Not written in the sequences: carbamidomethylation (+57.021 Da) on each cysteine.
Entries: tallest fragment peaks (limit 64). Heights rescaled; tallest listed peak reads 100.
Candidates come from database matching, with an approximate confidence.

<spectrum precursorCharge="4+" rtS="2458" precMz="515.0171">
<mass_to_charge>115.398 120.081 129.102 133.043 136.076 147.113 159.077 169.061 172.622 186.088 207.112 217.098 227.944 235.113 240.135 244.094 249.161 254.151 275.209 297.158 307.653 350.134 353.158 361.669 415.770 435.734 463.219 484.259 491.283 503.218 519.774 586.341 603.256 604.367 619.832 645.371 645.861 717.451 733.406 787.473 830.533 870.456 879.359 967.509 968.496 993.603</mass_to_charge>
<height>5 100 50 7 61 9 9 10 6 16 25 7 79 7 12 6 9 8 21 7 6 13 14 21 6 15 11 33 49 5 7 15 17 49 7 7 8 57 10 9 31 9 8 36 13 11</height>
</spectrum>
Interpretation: GQKCEFQDAYILLSEKK
Match confidence: almost certain, 99%
Elemental formula: C91H145N23O29S
Calculated mass: 2056.0299 Da
Intensity explained: 58%
Backbone bonds with an ion: 9 of 16
From protein: 60 kDa heat shock protein, mitochondrial (Hspd1, A0AAX6SAG1)
Neutral mass: 2056.039 Da
Residues the ladder does not order: G1-Q2, K3-E5, F6-A9, S14-E15
Ion assignments: {"imm(F)": 120.081, "imm(Y)": 136.076, "y_6": 717.451, "y_1-H2O": 129.102, "y_4": 491.283, "y_5": 604.367, "y_7": 830.533, "y_2": 275.209, "b_5": 603.256, "b_2": 186.088, "internal-DAY": 350.134, "y_8": 993.603, "internal-DAYI": 463.219, "b_2-NH3": 169.061, "y_1": 147.113, "y_11-NH3++": 645.861, "imm(C(cam))": 133.043, "b_3-NH3": 297.158, "y_7++": 415.770, "internal-QD": 244.094}

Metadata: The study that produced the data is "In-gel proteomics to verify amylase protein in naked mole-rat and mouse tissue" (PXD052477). Species listed for the study: Mus musculus and Heterocephalus glaber. Experimental condition: extract: in-gel tryptic digest. The digestion used trypsin. Acquisition: HCD on Orbitrap Exploris 480.